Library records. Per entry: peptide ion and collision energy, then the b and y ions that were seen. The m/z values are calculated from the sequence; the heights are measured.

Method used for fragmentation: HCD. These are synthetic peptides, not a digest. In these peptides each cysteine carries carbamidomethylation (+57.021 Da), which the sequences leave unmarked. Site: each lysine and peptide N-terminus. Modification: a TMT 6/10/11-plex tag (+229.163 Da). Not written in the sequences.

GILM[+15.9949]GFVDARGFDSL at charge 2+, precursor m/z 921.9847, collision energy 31
219.134 / 2% "y2"
287.192 / 15% "b1"
334.161 / 1% "y3"
400.276 / 33% "b2"
513.360 / 26% "b3"
653.363 / 5% "b10(2+)"
660.395 / 5% "b4"
694.352 / 2% "y6"
717.417 / 2% "b5"
765.389 / 100% "y7"
812.921 / 37% "b13(2+)"
856.437 / 3% "b14(2+)"
864.485 / 5% "b6"
880.416 / 4% "y8"
963.553 / 3% "b7"
979.484 / 3% "y9"
1078.580 / 20% "b8"
1126.553 / 2% "y10"
1183.574 / 8% "y11"
1330.610 / 2% "y12"
1443.694 / 1% "y13"
1624.835 / 4% "b13"

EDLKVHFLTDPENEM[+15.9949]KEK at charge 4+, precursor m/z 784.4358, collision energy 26
376.276 / 7% "y1"
472.794 / 4% "b4(2+)"
474.240 / 14% "b2"
505.318 / 4% "y2"
522.329 / 11% "b5(2+)"
590.858 / 21% "b6(2+)"
626.852 / 4% "y6(2+)"
664.392 / 18% "b7(2+)"
720.934 / 14% "b8(2+)"
739.900 / 100% "y8(2+)"
771.458 / 7% "b9(2+)"
828.972 / 96% "b10(2+)"
847.937 / 11% "y10(2+)"
887.834 / 11% "y16(3+)"
904.479 / 7% "y11(2+)"
978.013 / 7% "y12(2+)"

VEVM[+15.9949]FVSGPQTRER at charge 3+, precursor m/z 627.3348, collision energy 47
175.119 / 47% "y1"
230.635 / 12% "y3(2+)"
281.159 / 2% "y4(2+)"
304.162 / 13% "y2"
329.239 / 41% "b1"
393.714 / 7% "y6(2+)"
422.225 / 18% "y7(2+)"
458.281 / 100% "b2"
460.263 / 3% "y3"
465.741 / 5% "y8(2+)"
515.275 / 3% "y9(2+)"
557.350 / 68% "b3"
561.310 / 2% "y4"
588.810 / 3% "y10(2+)"
689.369 / 2% "y5"
704.385 / 9% "b4"
786.422 / 2% "y6"
843.443 / 2% "y7"
851.453 / 1% "b5"
930.475 / 4% "y8"

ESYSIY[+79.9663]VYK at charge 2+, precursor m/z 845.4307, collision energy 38
359.213 / 75% "b1"
376.276 / 100% "y1"
446.245 / 57% "b2"
539.339 / 72% "y2"
609.308 / 42% "b3"
638.407 / 35% "y3"
696.340 / 70% "b4"
809.424 / 46% "b5"
881.437 / 30% "y4"
1052.454 / 40% "b6"
1081.553 / 27% "y6"
1151.522 / 16% "b7"
1244.617 / 9% "y7"
1314.586 / 8% "b8"
1331.649 / 14% "y8"

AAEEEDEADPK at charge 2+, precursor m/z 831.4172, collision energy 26
301.207 / 3% "b1"
372.244 / 1% "b2"
376.276 / 1% "y1"
473.328 / 100% "y2"
501.287 / 3% "b3"
588.355 / 2% "y3"
630.330 / 3% "b4"
659.393 / 2% "y4"
759.372 / 2% "b5"
788.435 / 4% "y5"
874.399 / 6% "b6"
903.462 / 2% "y6"
1003.442 / 2% "b7"
1032.505 / 2% "y7"
1074.479 / 3% "b8"
1189.506 / 82% "b9"
1290.590 / 1% "y9"
1361.627 / 1% "y10"

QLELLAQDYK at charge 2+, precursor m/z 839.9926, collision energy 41
358.229 / 86% "b1"
376.276 / 28% "y1"
471.313 / 37% "b2"
539.339 / 58% "y2"
600.355 / 100% "b3"
654.366 / 12% "y3"
713.440 / 48% "b4"
782.425 / 9% "y4"
826.524 / 23% "b5"
853.462 / 14% "y5"
897.561 / 8% "b6"
966.546 / 6% "y6"
1025.619 / 2% "b7"
1079.630 / 4% "y7"
1140.646 / 5% "b8"
1208.672 / 2% "y8"
1321.756 / 1% "y9"

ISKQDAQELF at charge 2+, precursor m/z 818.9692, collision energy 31
166.086 / 2% "y1"
279.170 / 2% "y2"
343.254 / 7% "b1"
430.286 / 2% "b2"
515.818 / 66% "b5(2+)"
551.337 / 9% "b6(2+)"
615.366 / 34% "b7(2+)"
679.888 / 100% "b8(2+)"
736.430 / 45% "b9(2+)"
787.544 / 2% "b3"
915.603 / 1% "b4"
1030.630 / 5% "b5"
1101.667 / 3% "b6"
1229.725 / 2% "b7"
1294.684 / 5% "y9"
1358.768 / 2% "b8"

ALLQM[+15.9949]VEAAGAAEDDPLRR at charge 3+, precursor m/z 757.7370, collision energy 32
175.119 / 9% "y1"
271.182 / 100% "y4(2+)"
301.207 / 3% "b1"
328.696 / 18% "y5(2+)"
386.209 / 3% "y6(2+)"
414.291 / 4% "b2"
486.249 / 1% "y8(2+)"
527.375 / 5% "b3"
541.357 / 7% "y4"
550.278 / 1% "y10(2+)"
585.797 / 2% "y11(2+)"
621.315 / 6% "y12(2+)"
655.434 / 8% "b4"
656.384 / 3% "y5"
685.837 / 1% "y13(2+)"
735.371 / 1% "y14(2+)"
771.411 / 1% "y6"
802.469 / 5% "b5"
901.538 / 3% "b6"
971.490 / 1% "y8"
986.002 / 1% "y18(2+)"
1030.580 / 2% "b7"
1049.046 / 2% "b18(2+)"
1099.549 / 2% "y10"
1101.618 / 2% "b8"
1172.655 / 2% "b9"
1615.820 / 1% "b14"
1730.847 / 4% "b15"

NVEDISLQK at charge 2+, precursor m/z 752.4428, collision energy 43
344.213 / 88% "b1"
376.276 / 40% "y1"
443.282 / 26% "b2"
504.334 / 22% "y2"
572.324 / 21% "b3"
617.418 / 13% "y3"
687.351 / 100% "b4"
704.450 / 18% "y4"
800.435 / 14% "b5"
817.534 / 11% "y5"
887.467 / 16% "b6"
932.561 / 4% "y6"
1000.551 / 3% "b7"
1061.604 / 3% "y7"
1128.610 / 2% "b8"
1160.672 / 1% "y8"

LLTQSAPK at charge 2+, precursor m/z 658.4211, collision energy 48
316.202 / 13% "y4(2+)"
343.254 / 100% "b1"
376.276 / 27% "y1"
456.338 / 34% "b2"
473.328 / 75% "y2"
544.366 / 7% "y3"
557.386 / 15% "b3"
631.398 / 6% "y4"
685.445 / 12% "b4"
759.456 / 1% "y5"
772.477 / 10% "b5"
843.514 / 2% "b6"
860.504 / 2% "y6"